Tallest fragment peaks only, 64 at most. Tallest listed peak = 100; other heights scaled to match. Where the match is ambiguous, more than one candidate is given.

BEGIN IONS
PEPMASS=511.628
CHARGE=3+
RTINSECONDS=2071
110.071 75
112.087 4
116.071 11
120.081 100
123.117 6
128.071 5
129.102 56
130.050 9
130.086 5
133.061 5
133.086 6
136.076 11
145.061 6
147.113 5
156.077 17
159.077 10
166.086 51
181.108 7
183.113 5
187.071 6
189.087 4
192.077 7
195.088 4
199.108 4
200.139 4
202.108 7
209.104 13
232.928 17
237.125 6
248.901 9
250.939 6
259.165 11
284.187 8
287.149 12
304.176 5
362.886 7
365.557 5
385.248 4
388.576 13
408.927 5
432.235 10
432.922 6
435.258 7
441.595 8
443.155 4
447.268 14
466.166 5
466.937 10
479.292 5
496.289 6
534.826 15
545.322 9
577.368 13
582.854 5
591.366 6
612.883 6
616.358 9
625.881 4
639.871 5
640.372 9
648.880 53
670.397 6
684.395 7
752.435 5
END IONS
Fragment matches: 112.09: immonium R-17, 120.08: immonium F, 166.09: y1, 237.13: y2, 287.15: b2-17, 304.18: b2, 432.24: b3, 435.26: b7^2, 534.83: b9^2, 545.32: b4, 582.85: b10-17^2, 591.37: b10^2, 616.36: b5, 639.87: b11-18^2, 640.37: b11-17^2, 648.88: b11^2, 684.40: b12^2
Match: FRQLAPRAKLDAF [high, 99%]
Modified residues: none; Calculated monoisotopic mass: 1531.8623 Da; Share of listed intensity explained: 40%; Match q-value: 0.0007; Neutral mass: 1531.862 Da; Order not shown by the fragments: F1-R2, P6-R7, A8-K9

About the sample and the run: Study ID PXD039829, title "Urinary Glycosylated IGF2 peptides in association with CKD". The origin of the sample is Homo sapiens. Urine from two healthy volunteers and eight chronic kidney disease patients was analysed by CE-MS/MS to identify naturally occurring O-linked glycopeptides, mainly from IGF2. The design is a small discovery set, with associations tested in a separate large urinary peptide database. Sample conditions: material: urine; method: CE-MS/MS, Orbitrap Velos, positive mode, HCD. The samples were not digested with a protease.